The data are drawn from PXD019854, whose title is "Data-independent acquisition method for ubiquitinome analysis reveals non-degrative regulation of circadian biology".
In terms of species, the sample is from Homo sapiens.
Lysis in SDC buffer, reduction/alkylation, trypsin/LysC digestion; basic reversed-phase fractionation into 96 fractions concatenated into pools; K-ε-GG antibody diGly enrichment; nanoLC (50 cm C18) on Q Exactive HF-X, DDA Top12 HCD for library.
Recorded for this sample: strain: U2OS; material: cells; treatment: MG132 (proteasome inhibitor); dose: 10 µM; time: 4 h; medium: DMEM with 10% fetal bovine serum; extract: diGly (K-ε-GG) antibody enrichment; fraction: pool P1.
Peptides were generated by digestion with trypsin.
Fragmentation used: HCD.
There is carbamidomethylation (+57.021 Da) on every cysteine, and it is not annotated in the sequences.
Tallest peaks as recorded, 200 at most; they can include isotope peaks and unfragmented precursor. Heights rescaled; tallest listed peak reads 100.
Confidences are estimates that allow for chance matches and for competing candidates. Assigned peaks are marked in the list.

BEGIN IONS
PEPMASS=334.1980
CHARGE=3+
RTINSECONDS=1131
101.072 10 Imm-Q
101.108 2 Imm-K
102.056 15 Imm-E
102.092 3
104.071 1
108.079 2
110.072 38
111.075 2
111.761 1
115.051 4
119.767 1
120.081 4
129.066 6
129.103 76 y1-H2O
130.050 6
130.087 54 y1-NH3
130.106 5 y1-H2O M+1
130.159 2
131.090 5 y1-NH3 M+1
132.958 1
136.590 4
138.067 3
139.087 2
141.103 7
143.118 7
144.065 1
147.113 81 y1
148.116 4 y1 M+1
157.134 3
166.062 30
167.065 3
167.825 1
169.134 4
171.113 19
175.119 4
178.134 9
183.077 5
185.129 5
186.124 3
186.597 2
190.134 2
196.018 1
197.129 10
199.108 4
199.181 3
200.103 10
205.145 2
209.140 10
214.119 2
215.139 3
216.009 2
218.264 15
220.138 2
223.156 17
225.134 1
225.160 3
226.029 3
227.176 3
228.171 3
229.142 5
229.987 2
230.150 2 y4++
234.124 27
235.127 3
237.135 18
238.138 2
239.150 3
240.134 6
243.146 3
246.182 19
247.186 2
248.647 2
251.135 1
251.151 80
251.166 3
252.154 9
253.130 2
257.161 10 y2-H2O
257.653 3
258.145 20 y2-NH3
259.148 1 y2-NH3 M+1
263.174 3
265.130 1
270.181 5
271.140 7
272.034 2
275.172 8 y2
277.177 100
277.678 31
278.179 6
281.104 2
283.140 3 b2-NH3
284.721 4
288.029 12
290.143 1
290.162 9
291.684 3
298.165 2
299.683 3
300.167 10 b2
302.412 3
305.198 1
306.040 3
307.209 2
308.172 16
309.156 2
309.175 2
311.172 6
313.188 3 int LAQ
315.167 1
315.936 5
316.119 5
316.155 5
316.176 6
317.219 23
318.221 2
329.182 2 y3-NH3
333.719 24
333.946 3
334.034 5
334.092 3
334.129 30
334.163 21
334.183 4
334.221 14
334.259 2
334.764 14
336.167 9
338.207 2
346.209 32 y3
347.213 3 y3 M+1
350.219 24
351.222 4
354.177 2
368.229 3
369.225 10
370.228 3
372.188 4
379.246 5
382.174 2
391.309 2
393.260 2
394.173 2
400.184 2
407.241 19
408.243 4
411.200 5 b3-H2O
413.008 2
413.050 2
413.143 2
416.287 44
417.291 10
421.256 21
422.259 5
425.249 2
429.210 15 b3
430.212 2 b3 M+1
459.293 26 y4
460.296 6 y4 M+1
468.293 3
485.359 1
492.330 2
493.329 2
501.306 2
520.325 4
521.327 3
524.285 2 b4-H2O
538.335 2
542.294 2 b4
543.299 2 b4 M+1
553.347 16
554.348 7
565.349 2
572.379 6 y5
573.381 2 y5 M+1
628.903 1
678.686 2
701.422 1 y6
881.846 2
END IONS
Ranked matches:
1. GK[GG]ELLAQK - 0.99
Formula: C43H77N13O14
Theoretical neutral mass: 999.5713 Da
Error: +0.9 ppm
Matched intensity: 27%
Cleavages seen: 6 of 7
Protein: BAR/IMD domain-containing adapter protein 2 (BAIAP2, Q9UQB8)
Location: 215-222
Taxon: Homo sapiens
Neutral mass: 999.572 Da
Order not shown by the fragments: G1-K2